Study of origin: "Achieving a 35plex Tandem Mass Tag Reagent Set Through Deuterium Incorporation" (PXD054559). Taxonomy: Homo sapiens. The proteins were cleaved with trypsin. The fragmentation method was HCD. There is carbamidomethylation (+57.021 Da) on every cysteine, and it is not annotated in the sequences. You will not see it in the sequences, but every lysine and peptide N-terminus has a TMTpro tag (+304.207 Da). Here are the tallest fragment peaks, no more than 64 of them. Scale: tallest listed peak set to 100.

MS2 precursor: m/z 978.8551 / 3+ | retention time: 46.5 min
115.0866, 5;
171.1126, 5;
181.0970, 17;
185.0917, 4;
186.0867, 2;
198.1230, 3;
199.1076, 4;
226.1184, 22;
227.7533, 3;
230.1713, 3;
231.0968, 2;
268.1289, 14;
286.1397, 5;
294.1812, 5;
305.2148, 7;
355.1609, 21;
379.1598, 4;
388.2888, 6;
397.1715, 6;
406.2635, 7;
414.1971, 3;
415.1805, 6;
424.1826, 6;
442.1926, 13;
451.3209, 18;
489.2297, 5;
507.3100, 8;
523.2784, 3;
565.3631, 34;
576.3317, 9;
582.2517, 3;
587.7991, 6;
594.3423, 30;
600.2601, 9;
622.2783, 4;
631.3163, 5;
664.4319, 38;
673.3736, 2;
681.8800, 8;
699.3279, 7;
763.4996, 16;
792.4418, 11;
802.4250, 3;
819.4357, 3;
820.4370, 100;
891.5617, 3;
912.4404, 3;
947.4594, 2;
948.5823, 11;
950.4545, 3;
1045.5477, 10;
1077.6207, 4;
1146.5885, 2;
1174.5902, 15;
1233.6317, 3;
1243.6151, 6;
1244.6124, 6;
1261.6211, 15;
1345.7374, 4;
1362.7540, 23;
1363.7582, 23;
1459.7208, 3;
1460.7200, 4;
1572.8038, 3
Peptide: TTSPEPQESPTLPSTEGQVVNK
Estimated confidence: 99%
Modified residues: only the fixed ones; Calculated mass: 2933.5479 Da; Precursor mass error: -1.5 ppm; Share of listed intensity explained: 87%; Protein match: Smoothelin (SMTN, P53814); Position in protein: 243-264; Species: Homo sapiens; Neutral mass: 2933.543 Da
Fragment assignments: {"internal-PT-CO": 171.11, "internal-PT-H2O": 181.10, "internal-SP": 185.09, "internal-GQ": 186.09, "internal-PQ-CO": 198.12, "internal-PT": 199.11, "internal-PQ": 226.12, "internal-TE": 231.10, "internal-TSP-H2O": 268.13, "internal-TSP": 286.14, "intact tag": 305.21, "internal-EPQ": 355.16, "b1": 406.26, "internal-EGQV": 414.20, "internal-TSPE": 415.18, "internal-PQES": 442.19, "y1": 451.32, "b2": 507.31, "y2": 565.36, "b3-H2O": 576.33, "b3": 594.34, "internal-PSTEGQ": 600.26, "y3": 664.43, "y10^2": 681.88, "y4": 763.50, "a5": 792.44, "b5-H2O": 802.43, "b5": 820.44, "y5": 891.56, "y6": 948.58, "b7": 1045.55, "y7": 1077.62, "a8": 1146.59, "b8": 1174.59, "a9": 1233.63, "b9-H2O": 1243.62, "b9-H2O 13C": 1244.61, "b9": 1261.62, "y10-NH3": 1345.74, "y10": 1362.75, "y10 13C": 1363.76, "b11": 1459.72, "b11 13C": 1460.72, "b12": 1572.80}